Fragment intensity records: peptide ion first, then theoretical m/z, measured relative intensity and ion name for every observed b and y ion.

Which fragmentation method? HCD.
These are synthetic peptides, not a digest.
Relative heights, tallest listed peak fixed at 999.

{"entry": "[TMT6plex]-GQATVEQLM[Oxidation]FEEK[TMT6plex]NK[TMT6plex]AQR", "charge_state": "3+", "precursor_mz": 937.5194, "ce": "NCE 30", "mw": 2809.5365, "msms": [[175.12,666,"y1"],[287.19,333,"b1"],[374.21,333,"y3"],[415.25,666,"b2"],[486.29,666,"b3"],[587.34,666,"b4"],[601.89,999,"y6++"],[666.41,666,"y7++"],[686.40,666,"b5"],[804.47,666,"y9++"],[815.45,999,"b6"],[943.50,999,"b7"],[1056.59,333,"b8"],[1318.72,333,"b17++"]]}

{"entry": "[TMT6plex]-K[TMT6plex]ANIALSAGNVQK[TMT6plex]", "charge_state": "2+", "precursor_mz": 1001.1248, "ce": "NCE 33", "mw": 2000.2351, "msms": [[376.28,999,"y1"],[504.33,849,"y2"],[535.36,110,"b6++"],[578.88,40,"b7++"],[587.43,879,"b1"],[603.40,350,"y3"],[614.39,70,"b8++"],[642.91,60,"b9++"],[658.47,280,"b2"],[699.93,330,"b10++"],[717.45,130,"y4"],[749.46,160,"b11++"],[772.51,519,"b3"],[774.47,480,"y5"],[813.49,140,"b12++"],[845.50,330,"y6"],[885.59,579,"b4"],[932.54,659,"y7"],[956.63,609,"b5"],[1045.62,310,"y8"],[1069.71,619,"b6"],[1116.66,470,"y9"],[1156.75,220,"b7"],[1227.78,180,"b8"],[1229.74,150,"y10"],[1284.80,100,"b9"],[1343.78,220,"y11"],[1398.85,280,"b10"],[1414.82,310,"y12"],[1497.92,200,"b11"],[1625.97,140,"b12"]]}

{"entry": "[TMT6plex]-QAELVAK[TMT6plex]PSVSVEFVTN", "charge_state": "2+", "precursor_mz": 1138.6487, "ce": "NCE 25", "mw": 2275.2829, "msms": [[234.11,40,"y2"],[333.18,20,"y3"],[358.23,50,"b1"],[429.27,20,"b2"],[480.25,20,"y4"],[558.31,50,"b3"],[609.29,20,"y5"],[671.39,60,"b4"],[691.92,10,"b9++"],[741.46,160,"b10++"],[770.46,140,"b5"],[784.97,60,"b11++"],[795.39,20,"y7"],[834.51,180,"b12++"],[841.50,100,"b6"],[899.03,310,"b13++"],[972.56,450,"b14++"],[1022.10,999,"b15++"],[1072.62,529,"b16++"],[1078.54,220,"y10"],[1198.76,300,"b7"],[1435.80,30,"y11"]]}

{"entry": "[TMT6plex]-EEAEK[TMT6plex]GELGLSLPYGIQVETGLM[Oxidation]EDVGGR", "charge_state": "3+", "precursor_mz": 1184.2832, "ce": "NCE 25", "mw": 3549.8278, "msms": [[757.93,250,"b10++"],[801.44,250,"b11++"],[857.98,999,"b12++"],[918.94,250,"y17++"],[1073.10,250,"b16++"],[1186.66,250,"b18++"]]}

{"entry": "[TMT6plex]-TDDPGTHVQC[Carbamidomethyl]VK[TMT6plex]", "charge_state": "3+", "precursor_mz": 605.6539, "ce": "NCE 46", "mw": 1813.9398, "msms": [[331.22,40,"b1"],[376.28,280,"y1"],[446.24,250,"b2"],[475.34,140,"y2"],[477.23,30,"b7++"],[561.27,999,"b3"],[635.37,180,"y3"],[658.32,30,"b4"],[715.35,170,"b5"],[763.43,150,"y4"],[816.39,160,"b6"],[862.50,70,"y5"],[953.45,10,"b7"]]}

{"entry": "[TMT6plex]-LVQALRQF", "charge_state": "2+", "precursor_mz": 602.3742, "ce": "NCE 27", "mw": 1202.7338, "msms": [[166.09,60,"y1"],[294.14,170,"y2"],[343.25,649,"b1"],[442.32,350,"b2"],[450.25,80,"y3"],[455.81,999,"b6++"],[519.83,490,"b7++"],[563.33,50,"y4"],[570.38,280,"b3"],[634.37,110,"y5"],[641.42,420,"b4"],[754.50,310,"b5"],[762.43,280,"y6"],[861.49,410,"y7"]]}

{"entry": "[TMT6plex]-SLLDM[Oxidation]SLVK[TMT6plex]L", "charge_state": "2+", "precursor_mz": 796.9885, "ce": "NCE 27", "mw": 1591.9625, "msms": [[317.20,160,"b1"],[430.29,230,"b2"],[489.36,420,"y2"],[543.37,330,"b3"],[588.43,140,"y3"],[658.40,879,"b4"],[701.51,100,"y4"],[731.44,999,"b9++"],[805.43,80,"b5"],[892.46,70,"b6"],[935.58,460,"y6"],[1005.55,100,"b7"],[1050.61,150,"y7"],[1104.62,140,"b8"],[1163.69,80,"y8"],[1276.77,80,"y9"]]}

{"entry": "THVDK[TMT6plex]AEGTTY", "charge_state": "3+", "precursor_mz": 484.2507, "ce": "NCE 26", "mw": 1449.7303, "msms": [[182.08,999,"y1"],[239.11,470,"b2"],[283.13,370,"y2"],[338.18,150,"b3"],[405.74,130,"b5++"],[441.26,210,"b6++"],[505.78,360,"b7++"],[534.29,260,"b8++"],[584.81,529,"b9++"],[635.34,380,"b10++"]]}

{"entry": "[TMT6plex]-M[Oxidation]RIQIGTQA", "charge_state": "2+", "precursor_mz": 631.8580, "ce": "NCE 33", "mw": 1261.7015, "msms": [[218.11,330,"y2"],[319.16,100,"y3"],[376.18,90,"y4"],[387.73,190,"b4++"],[444.27,130,"b5++"],[472.78,70,"b6++"],[489.27,130,"y5"],[523.30,210,"b7++"],[533.31,140,"b2"],[587.33,999,"b8++"],[646.39,60,"b3"],[774.45,90,"b4"],[886.51,170,"y8"],[944.55,50,"b6"],[1045.60,150,"b7"]]}

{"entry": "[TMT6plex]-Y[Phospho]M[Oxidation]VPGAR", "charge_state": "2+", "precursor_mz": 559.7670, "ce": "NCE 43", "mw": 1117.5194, "msms": [[175.12,999,"y1"],[246.16,110,"y2"],[303.18,70,"y3"],[400.23,799,"y4"],[473.20,300,"b1"],[499.30,160,"y5"],[620.24,130,"b2"],[719.30,120,"b3"],[873.38,30,"b5"],[944.42,20,"b6"]]}

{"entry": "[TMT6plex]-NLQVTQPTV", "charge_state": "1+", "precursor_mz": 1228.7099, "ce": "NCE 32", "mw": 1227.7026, "msms": [[316.19,90,"y3"],[344.21,260,"b1"],[457.30,350,"b2"],[585.36,999,"b3"],[684.42,609,"b4"],[785.47,549,"b5"],[913.53,749,"b6"],[1010.58,20,"b7"],[1111.63,40,"b8"]]}

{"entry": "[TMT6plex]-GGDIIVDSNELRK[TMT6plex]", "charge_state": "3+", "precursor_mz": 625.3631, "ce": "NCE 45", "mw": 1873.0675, "msms": [[287.19,50,"b1"],[323.23,120,"y3++"],[344.21,40,"b2"],[376.28,330,"y1"],[459.24,999,"b3"],[488.29,170,"y6++"],[545.81,20,"y7++"],[572.32,589,"b4"],[645.46,30,"y3"],[651.88,20,"y9++"],[685.41,310,"b5"],[784.48,50,"b6"],[899.50,150,"b7"],[975.58,100,"y6"],[1090.61,80,"y7"],[1100.58,20,"b9"],[1189.67,80,"y8"],[1302.76,40,"y9"]]}